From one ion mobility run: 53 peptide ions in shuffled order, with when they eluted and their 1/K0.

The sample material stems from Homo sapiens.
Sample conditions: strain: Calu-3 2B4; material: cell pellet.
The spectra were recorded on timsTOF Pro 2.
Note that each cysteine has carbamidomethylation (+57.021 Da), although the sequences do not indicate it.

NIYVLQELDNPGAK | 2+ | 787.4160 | 41.6 min | 1.062
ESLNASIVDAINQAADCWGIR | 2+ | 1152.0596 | 54.9 min | 1.250
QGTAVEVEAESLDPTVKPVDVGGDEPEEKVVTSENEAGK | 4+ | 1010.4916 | 39.2 min | 1.171
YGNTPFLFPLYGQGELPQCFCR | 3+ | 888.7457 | 52.6 min | 0.987
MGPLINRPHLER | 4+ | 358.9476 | 22.5 min | 0.729
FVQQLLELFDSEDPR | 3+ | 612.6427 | 53.8 min | 0.883
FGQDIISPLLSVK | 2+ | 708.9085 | 47.7 min | 1.014
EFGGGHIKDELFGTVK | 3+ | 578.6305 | 34.9 min | 0.848
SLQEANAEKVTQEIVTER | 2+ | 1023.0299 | 34.3 min | 1.183
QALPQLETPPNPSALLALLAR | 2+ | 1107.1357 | 56.4 min | 1.270
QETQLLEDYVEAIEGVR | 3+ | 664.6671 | 52.2 min | 0.904
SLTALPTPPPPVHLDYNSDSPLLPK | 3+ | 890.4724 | 46.7 min | 1.039
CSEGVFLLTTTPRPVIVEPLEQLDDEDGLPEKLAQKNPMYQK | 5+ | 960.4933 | 50.4 min | 1.097
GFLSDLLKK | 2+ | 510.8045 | 39.8 min | 0.868
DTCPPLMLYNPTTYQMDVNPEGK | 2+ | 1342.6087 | 48.5 min | 1.358
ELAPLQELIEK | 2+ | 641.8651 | 44.7 min | 0.949
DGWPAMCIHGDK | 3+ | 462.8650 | 30.4 min | 0.731
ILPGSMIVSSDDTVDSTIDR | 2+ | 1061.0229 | 42.7 min | 1.202
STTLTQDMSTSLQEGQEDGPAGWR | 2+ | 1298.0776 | 40.7 min | 1.302
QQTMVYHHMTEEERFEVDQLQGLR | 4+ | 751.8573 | 36.2 min | 0.999
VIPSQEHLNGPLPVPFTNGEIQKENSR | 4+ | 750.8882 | 39.4 min | 1.034
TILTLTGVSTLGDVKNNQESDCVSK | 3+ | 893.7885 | 40.3 min | 1.100
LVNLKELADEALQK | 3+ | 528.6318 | 43.3 min | 0.770
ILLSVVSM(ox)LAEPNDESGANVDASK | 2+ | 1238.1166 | 46.5 min | 1.321
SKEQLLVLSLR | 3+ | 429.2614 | 37.0 min | 0.758
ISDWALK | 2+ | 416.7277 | 26.8 min | 0.772
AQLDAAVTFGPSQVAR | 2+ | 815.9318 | 37.4 min | 1.077
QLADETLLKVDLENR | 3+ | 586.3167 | 39.3 min | 0.891
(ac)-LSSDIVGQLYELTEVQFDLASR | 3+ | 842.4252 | 46.5 min | 0.954
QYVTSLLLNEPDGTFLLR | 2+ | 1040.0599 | 52.1 min | 1.198
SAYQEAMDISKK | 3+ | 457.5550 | 21.7 min | 0.755
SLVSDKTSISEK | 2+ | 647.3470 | 17.1 min | 0.956
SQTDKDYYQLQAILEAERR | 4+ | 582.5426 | 38.5 min | 0.846
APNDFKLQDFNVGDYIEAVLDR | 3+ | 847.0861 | 55.0 min | 0.964
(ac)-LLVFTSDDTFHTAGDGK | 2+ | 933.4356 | 31.0 min | 1.096
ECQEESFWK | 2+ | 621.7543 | 27.4 min | 0.901
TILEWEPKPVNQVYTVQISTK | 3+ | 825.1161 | 43.1 min | 0.973
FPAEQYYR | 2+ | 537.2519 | 25.3 min | 0.858
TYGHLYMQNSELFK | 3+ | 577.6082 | 34.6 min | 0.836
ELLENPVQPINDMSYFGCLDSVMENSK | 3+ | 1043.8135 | 53.3 min | 1.073
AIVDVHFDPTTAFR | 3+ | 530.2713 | 42.9 min | 0.796
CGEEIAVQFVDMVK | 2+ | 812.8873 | 47.4 min | 1.053
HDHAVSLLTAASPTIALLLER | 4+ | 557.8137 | 50.5 min | 0.917
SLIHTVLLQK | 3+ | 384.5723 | 31.2 min | 0.707
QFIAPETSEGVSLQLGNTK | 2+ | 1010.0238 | 40.7 min | 1.161
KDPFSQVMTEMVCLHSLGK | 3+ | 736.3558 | 47.3 min | 0.959
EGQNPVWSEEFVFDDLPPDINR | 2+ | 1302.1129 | 52.0 min | 1.331
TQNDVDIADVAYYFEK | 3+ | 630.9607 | 48.3 min | 0.919
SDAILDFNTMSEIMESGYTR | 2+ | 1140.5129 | 52.8 min | 1.237
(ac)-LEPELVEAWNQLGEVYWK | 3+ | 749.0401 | 50.0 min | 0.991
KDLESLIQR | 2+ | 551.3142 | 26.0 min | 0.882
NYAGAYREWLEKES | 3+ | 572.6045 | 33.9 min | 0.775
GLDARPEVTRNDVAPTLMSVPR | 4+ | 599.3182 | 36.1 min | 0.915